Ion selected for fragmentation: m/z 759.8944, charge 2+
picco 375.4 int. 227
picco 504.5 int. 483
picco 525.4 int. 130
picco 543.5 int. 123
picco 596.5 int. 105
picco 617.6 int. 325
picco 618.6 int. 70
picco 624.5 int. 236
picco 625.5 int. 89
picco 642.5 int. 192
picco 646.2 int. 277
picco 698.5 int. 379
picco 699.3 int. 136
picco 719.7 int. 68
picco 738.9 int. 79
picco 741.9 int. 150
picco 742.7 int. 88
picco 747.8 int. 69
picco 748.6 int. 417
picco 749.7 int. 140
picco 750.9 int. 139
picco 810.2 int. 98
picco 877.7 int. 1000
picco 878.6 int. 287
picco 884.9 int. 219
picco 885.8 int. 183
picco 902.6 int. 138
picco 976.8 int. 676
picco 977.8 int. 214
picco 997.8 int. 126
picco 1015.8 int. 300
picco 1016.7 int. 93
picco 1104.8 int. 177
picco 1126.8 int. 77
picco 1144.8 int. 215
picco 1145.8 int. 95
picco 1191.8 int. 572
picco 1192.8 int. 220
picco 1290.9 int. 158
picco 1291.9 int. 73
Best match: EVVSQVEMLESIR
Certainty: 99%
Also possible: none found
Modifications: none; Intensity explained: 81%; Bonds covered: 9 of 12; Order not shown by the fragments: E1-V2, S11-R13
Identified fragments: y3 at 375.4; y4 at 504.5; b5-H2O at 525.4; b5 at 543.5; y10 2+ at 596.5; y5 at 617.6; y5 M+1 at 618.6; b6-H2O at 624.5; b6 at 642.5; y11 2+ at 646.2; y6 at 748.6; y6 M+1 at 749.7; y7 at 877.7; y7 M+1 at 878.6; b8 at 902.6; y8 at 976.8; y8 M+1 at 977.8; b9-H2O at 997.8; b9 at 1015.8; b9 M+1 at 1016.7; y9 at 1104.8; b10-H2O at 1126.8; b10 at 1144.8; b10 M+1 at 1145.8; y10 at 1191.8; y10 M+1 at 1192.8; y11 at 1290.9; y11 M+1 at 1291.9

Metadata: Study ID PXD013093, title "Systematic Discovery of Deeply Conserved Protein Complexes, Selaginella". Sample source (organism): Selaginella moellendorffii. Recorded for this sample: run type: fraction series; material: green tissue; extract: native protein extract, size exclusion chromatography; fraction: SEC fraction 26. Digested with trypsin. Which instrument? Orbitrap Fusion Lumos. Fragments were measured at unit resolution, so match them within 0.5 m/z.